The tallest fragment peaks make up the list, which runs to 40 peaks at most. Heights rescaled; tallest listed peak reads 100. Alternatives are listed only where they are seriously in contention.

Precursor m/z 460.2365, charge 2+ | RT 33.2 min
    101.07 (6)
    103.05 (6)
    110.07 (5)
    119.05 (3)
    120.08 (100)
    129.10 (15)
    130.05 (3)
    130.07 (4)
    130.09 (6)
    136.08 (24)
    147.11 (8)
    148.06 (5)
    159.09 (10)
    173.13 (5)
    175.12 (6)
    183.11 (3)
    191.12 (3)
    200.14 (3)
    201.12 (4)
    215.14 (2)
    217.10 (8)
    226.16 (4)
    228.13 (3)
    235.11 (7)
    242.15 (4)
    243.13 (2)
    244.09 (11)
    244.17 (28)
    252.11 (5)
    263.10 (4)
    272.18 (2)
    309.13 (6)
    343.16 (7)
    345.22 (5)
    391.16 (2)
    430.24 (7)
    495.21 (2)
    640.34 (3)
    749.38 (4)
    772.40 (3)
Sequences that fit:
1) FDQVWPK (confidence 99%)
Mods: none; Chemical formula: C45H62N10O11; Theoretical neutral mass: 918.4600 Da; Precursor error: -1.6 ppm; Explained intensity: 67%; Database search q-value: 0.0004; Observed mass: 918.458 Da; Residues the ladder does not order: none
Matched peaks: Q immonium 101.07, F immonium 120.08, y1-H2O 129.10, y1-NH3 130.09, y1 147.11, W immonium 159.09, int QV-CO 200.14, y2-H2O 226.16, int QV 228.13, a2 235.11, int DQ 244.09, y2 244.17, b2 263.10, int DQV 343.16, b3 391.16, y3 430.24, y5-NH3 640.34, y6 772.40

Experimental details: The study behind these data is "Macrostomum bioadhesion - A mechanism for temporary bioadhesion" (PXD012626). Material from Macrostomum lignano was analysed. Experimental condition: strain: DV1. Digestion enzyme: trypsin. Instrument: Q Exactive, HCD.